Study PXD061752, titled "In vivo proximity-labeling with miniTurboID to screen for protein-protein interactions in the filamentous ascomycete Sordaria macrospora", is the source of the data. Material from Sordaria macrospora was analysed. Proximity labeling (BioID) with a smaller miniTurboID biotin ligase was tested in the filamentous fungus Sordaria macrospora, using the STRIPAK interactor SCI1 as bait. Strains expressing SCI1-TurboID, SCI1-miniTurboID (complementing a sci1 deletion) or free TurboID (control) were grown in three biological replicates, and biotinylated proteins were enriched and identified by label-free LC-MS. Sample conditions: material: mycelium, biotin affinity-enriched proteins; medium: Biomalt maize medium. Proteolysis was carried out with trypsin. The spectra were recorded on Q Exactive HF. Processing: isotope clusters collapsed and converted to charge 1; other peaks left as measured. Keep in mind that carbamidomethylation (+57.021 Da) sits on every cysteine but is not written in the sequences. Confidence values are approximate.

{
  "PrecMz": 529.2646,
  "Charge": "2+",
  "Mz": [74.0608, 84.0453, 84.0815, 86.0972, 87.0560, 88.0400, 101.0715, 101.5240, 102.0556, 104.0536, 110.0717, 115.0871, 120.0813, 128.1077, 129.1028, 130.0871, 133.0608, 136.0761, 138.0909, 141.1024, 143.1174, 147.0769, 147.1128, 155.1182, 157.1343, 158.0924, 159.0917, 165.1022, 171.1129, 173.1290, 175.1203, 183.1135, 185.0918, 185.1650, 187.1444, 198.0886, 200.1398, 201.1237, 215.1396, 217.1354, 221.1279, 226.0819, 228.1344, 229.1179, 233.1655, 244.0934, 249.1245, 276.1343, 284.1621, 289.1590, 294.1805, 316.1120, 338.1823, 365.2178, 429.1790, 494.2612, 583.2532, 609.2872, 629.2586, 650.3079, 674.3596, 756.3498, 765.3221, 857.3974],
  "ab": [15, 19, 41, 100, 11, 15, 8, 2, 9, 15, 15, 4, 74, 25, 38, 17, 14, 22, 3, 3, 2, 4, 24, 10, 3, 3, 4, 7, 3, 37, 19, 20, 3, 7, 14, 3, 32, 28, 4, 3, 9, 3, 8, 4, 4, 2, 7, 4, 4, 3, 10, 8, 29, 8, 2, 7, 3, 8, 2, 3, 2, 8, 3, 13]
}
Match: VTTFDEAFK, 99%
Mods: none | Precursor error: +1.8 ppm | Intensity explained: 48% | Backbone bonds with an ion: 7 of 8 | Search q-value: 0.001 | From protein: AAA+ ATPase domain-containing protein (SMACR_09086, A0A8S8ZFV6) | Residues: 667-675 | Species: Sordaria macrospora | Precursor neutral mass: 1056.515 Da
Peaks accounted for: 74.0608 (Imm-T) | 84.0453 (Imm-E-H2O) | 84.0815 (Imm-K-NH3) | 88.0400 (Imm-D) | 102.0556 (Imm-E) | 120.0813 (Imm-F) | 129.1028 (y(1)-H2O) | 130.0871 (y(1)-NH3) | 147.1128 (y(1)) | 173.1290 (a(2)) | 183.1135 (b(2)-H2O) | 201.1237 (b(2)) | 284.1621 (b(3)-H2O) | 294.1805 (y(2)) | 316.1120 (int DEA) | 365.2178 (y(3)) | 494.2612 (y(4)) | 609.2872 (y(5)) | 756.3498 (y(6)) | 857.3974 (y(7))